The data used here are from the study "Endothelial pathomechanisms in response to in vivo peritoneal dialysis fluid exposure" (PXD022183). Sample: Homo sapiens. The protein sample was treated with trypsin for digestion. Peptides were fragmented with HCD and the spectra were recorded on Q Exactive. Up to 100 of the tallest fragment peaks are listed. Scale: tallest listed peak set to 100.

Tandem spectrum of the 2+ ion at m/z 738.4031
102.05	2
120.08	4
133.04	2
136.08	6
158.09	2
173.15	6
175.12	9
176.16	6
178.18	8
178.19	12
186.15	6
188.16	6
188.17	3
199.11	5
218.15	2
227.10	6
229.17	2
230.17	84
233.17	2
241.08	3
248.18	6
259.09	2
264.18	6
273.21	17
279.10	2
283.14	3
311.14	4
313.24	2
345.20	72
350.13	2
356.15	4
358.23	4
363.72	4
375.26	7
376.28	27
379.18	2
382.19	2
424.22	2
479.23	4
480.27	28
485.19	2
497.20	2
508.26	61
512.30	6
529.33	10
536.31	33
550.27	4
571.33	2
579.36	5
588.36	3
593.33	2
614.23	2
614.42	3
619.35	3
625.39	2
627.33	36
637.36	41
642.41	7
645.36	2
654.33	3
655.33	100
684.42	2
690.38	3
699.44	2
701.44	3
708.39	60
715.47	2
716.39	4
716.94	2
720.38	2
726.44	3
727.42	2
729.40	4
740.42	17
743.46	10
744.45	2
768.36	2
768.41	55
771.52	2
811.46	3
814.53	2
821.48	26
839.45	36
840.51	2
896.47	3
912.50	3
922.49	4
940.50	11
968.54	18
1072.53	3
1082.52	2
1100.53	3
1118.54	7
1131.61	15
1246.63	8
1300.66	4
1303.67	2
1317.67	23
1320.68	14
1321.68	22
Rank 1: [TMT6plex]-DYFIATC[Carbamidomethyl]K[TMT6plex]
Assignment confidence: confident
Modified residues: a TMT 6/10/11-plex tag on the N-terminus, carbamidomethylation on C7 and a TMT 6/10/11-plex tag on K8; Calculated mass: 1474.7896 Da; Explained intensity: 70%; Bonds covered: 7 of 7; Protein match: Complement C1r subcomponent (C1R, P00736); Precursor neutral mass: 1474.792 Da
Ions assigned:
376.28  y1+ +K[TMT6plex]
536.31  y2+ +C[Carbamidomethyl]
637.36  y3+ +T
708.39  y4+ +A
821.48  y5+ +I
968.54  y6+ +F
1131.61  y7+ +Y
345.20  b1+ +[TMT6plex]-D
508.26  b2+ +Y
655.33  b3+ +F
768.41  b4+ +I
839.45  b5+ +A
940.50  b6+ +T
1100.53  b7+ +C[Carbamidomethyl]
619.35  y3-H2O+
690.38  y4-H2O+
922.49  b6-H2O+
1082.52  b7-H2O+
480.27  a2+
627.33  a3+
740.42  a4+
811.46  a5+
912.50  a6+
1072.53  a7+
729.40  p-H2O++
283.14  internal-YF-CO
311.14  internal-YF
424.22  internal-YFI
120.08  imm F
133.04  imm C(cam)
136.08  imm Y
230.17  intact tag